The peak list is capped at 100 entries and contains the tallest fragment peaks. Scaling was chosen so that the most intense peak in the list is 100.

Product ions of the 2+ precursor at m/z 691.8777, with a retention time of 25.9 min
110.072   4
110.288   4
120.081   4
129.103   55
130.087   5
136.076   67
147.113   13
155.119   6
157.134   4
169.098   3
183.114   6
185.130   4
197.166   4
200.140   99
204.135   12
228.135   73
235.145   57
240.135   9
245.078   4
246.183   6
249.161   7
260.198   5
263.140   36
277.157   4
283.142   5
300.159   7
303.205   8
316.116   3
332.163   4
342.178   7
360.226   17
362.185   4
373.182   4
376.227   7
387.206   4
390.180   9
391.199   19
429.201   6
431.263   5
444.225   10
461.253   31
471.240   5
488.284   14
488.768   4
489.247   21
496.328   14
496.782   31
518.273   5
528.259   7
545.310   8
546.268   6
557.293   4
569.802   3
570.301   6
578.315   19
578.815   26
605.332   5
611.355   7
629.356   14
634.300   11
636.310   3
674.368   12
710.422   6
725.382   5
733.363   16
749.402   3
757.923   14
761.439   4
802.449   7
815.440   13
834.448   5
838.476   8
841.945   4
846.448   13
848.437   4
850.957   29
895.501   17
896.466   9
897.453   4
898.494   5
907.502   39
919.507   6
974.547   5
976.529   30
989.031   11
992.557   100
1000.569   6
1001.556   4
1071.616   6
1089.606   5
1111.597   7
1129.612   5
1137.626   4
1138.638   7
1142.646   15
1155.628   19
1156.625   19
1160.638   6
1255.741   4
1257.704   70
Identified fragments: 147.11 = y1 | 260.20 = y2 | 496.33 = y4 | 611.36 = y5 | 710.42 = y6 | 838.48 = y7 | 895.50 = y8 | 992.56 = y9 | 496.78 = y9 2+ | 1155.63 = y10 | 578.32 = y10 2+ | 228.14 = b2 | 391.20 = b3 | 129.10 = y1-H2O | 130.09 = y1-NH3 | 974.55 = y9-H2O | 569.80 = y10-NH3 2+ | 200.14 = a2 | 283.14 = internal PGQ | 634.30 = internal PGQVDH | 110.07 = immonium H | 136.08 = immonium Y | 578.82 = y10 2+ isotope | 1156.63 = y10 isotope
Candidate peptides:
1) NIYPGQVDHVLK - 0.99
PTMs: none; Molecular formula: C63H99N17O18; Error: +3.9 ppm; Intensity explained: 45%; Cleavages seen: 9 of 11; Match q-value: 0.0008; Source protein: Phenylacetate-coenzyme A ligase (SAMN02745219_00225, A0A1M6APC6); Cleavage: one end was not made by the enzyme; Order not fixed by the main ion series: N1-I2, H9-V10

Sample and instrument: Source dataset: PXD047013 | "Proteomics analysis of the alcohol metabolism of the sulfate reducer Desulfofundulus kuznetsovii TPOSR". Species of origin: Desulfofundulus sp. TPOSR. Experimental condition: strain: TPOSR (DSM 110707); genome: GCF_011393055.1; material: cells; treatment: lactate (20 mM) as electron donor; time: mid-exponential phase. Proteolysis was carried out with trypsin. Instrument: Orbitrap Exploris 480 (fragmentation by HCD).